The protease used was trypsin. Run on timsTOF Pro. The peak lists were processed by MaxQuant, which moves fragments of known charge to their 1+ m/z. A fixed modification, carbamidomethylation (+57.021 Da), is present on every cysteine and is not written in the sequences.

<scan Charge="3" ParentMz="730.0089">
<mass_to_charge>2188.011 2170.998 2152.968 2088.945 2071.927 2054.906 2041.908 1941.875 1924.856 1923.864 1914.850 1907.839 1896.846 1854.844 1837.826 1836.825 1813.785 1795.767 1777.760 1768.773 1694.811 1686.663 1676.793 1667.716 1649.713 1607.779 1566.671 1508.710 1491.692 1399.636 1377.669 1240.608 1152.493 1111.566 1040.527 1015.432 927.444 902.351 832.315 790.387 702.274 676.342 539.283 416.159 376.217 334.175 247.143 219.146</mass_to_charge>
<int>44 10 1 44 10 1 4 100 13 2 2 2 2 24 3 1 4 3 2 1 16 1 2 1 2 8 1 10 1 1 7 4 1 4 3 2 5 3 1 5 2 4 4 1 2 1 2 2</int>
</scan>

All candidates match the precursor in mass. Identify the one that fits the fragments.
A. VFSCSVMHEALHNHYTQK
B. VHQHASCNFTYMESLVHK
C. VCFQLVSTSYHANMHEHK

Result: A, VFSCSVMHEALHNHYTQK. b and y ions matched to peaks: 18 for A, 2 for B and 2 for C.

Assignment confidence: near certain
Fragment assignments: y16+ (1941.88), y17+ (2088.95), precursor+ (2188.01), y15+ (1854.84), y14+ (1694.81), y16-NH3+ (1924.86), y12+ (1508.71), y17-NH3+ (2071.93), y13+ (1607.78), y11+ (1377.67), y6+ (790.39), y7+ (927.44), y9+ (1111.57), y5+ (676.34), b17+ (2041.91), y10+ (1240.61), y4+ (539.28), b15-NH3+ (1795.77), y15-NH3+ (1837.83), y8+ (1040.53), y3+ (376.22), y14-H2O+ (1676.79), y16-H2O+ (1923.86), b2+ (247.14), a2+ (219.15), b3+ (334.18), y12-NH3+ (1491.69), y15-H2O+ (1836.83)